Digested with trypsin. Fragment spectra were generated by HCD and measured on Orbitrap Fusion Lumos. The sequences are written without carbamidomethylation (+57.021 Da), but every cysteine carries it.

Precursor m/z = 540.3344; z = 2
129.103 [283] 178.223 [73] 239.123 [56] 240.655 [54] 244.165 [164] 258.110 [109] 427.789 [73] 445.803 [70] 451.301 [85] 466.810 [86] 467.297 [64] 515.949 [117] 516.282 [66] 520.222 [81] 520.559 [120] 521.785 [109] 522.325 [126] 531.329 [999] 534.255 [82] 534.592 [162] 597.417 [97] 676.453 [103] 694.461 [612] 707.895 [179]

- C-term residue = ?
  Residue: lysine (K).

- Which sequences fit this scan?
  EQKPPKKPK
Estimated confidence: 98%
Other possibilities: none

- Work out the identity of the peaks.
  129.103 y1-H2O; 244.165 y2; 258.110 b2; 451.301 int. KPPK; 467.297 y8-NH3²⁺; 531.329 parent-H2O²⁺; 597.417 y5; 694.461 y6